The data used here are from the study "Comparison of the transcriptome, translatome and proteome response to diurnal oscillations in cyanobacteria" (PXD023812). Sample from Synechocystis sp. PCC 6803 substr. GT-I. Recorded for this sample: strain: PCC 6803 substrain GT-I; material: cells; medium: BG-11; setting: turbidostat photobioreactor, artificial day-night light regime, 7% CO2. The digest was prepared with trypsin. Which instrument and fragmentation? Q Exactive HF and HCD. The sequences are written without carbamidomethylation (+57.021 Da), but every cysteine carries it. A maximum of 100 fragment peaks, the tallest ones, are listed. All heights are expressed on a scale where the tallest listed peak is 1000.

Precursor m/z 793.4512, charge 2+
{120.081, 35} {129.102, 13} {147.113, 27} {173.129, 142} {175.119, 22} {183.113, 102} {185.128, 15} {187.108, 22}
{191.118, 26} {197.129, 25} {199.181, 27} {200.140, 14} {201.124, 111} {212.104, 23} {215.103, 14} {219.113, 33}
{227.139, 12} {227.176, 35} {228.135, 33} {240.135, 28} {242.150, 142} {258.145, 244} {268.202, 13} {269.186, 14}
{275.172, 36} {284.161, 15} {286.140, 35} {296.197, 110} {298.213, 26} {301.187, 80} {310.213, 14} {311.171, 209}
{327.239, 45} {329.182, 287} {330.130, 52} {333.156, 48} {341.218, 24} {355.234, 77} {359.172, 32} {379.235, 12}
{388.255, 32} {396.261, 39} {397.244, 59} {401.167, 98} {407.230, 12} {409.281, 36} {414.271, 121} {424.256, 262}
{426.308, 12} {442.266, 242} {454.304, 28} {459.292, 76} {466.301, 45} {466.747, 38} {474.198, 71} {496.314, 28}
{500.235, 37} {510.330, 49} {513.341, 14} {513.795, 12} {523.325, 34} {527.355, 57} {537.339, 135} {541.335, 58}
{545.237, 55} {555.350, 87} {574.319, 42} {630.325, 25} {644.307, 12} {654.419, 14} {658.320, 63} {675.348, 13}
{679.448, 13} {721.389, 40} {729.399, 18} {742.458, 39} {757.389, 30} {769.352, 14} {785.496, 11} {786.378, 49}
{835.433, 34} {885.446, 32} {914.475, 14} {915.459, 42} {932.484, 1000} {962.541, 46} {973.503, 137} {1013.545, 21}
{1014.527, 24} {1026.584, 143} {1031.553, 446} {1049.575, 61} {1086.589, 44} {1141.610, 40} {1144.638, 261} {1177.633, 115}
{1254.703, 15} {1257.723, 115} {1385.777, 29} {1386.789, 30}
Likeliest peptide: SLGALIVPNFDALQK [firm]
Modifications: none
Mass error: +0.2 ppm
Explained intensity: 71%
Protein match: Long-chain-fatty-acid CoA ligase (slr1609, P73004)
Protein positions: 587-601
Taxon: Synechocystis sp.
Precursor neutral mass: 1584.888 Da
Residues whose order the peaks leave open: S1-L2
What each peak is: 932.484 [y8], 1031.553 [y9], 329.182 [b4], 424.256 [b5-H2O], 1144.638 [y10], 258.145 [b3], 442.266 [b5], 311.171 [b4-H2O], 242.150 [int LQ], 173.129 [a2], 537.339 [b6-H2O], 414.271 [a5], 1257.723 [y11], 201.124 [b2], 183.113 [b2-H2O], 555.350 [b6], 301.187 [a4], 355.234 [int LGAL], 459.292 [y4], 474.198 [int PNFD], 527.355 [a6], 545.237 [int PNFDA], 574.319 [y5], 915.459 [y8-NH3], 721.389 [y6], 466.747 [y8++], 275.172 [y2], 227.176 [int LI], 120.081 [immonium F], 835.433 [y7], 388.255 [y3], 359.172 [int PNF], 1386.789 [y13 13C], 1385.777 [y13], 240.135 [b3-H2O], 199.181 [int LI-CO], 147.113 [y1], 298.213 [int ALI], 197.129 [int VP], 1014.527 [y9-NH3], 212.104 [int PN], 1013.545 [y9-H2O], 185.128 [int AL], 914.475 [y8-H2O], 310.213 [int IVP], 654.419 [b7], 129.102 [y1-H2O]
Likely also present: AFNLDPQDLELAIK (2+, m/z 793.93): 219.113 [b2], 333.156 [b3], 658.320 [b6], 786.378 [b7], 1026.584 [y9], 1141.610 [y10], 1254.703 [y11]